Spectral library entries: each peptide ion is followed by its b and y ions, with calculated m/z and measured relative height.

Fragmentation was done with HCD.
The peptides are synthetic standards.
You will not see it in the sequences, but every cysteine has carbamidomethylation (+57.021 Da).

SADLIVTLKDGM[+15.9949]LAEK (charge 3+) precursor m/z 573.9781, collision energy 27
147.113	9	y1
159.076	58	b2
274.103	51	b3
276.155	4	y2
347.193	3	y3
387.187	18	b4
454.231	5	y8++
460.277	2	y4
500.271	6	b5
510.773	6	y9++
561.297	21	y10++
599.340	1	b6
610.831	49	y11++
664.333	5	y6
667.373	47	y12++
723.915	26	y13++
779.360	13	y7
781.429	100	y14++
816.948	10	y15++
907.455	10	y8
1020.539	5	y9
1121.587	7	y10
1220.656	5	y11

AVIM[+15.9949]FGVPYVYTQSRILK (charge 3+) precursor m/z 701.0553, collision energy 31
147.113	9	y1
171.113	29	b2
260.197	6	y2
284.197	19	b3
423.264	2	y7++
431.232	9	b4
504.795	5	y8++
554.330	6	y9++
578.301	2	b5
616.414	8	y5
635.861	3	y10++
684.388	100	y11++
733.922	10	y12++
744.473	9	y6
762.433	28	y13++
835.967	45	y14++
845.520	23	y7
909.485	23	y15++
966.027	5	y16++
994.507	2	b9
1008.584	35	y8
1107.652	15	y9
1270.715	5	y10
1367.768	39	y11

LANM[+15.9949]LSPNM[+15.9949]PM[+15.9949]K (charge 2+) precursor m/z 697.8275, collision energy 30
147.113	7	y1
185.128	16	b2
294.148	5	y2
299.171	34	b3
375.170	19	y6++
391.201	58	y3
446.207	38	b4
538.236	8	y4
548.745	5	y9++
559.291	10	b5
605.767	15	y10++
641.285	4	y11++
646.323	7	b6
652.279	6	y5
749.332	100	y6
836.364	99	y7
949.448	47	y8
1004.454	5	b9
1096.484	10	y9
1210.526	5	y10
1281.564	1	y11

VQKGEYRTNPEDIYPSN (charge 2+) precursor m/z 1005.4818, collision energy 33
133.061	3	y1
220.093	18	y2
228.134	14	b2
317.146	100	y3
413.251	1	b4
480.209	22	y4
538.778	2	b9++
651.826	2	b11++
705.357	1	b6
709.339	44	b12++
765.881	15	b13++
847.413	7	b14++
861.458	2	b7
891.918	2	y15++
1076.548	11	b9
1173.601	2	b10
1302.644	4	b11
1417.671	38	b12
1468.670	2	y12
1530.755	11	b13
1654.734	3	y14
1693.818	25	b14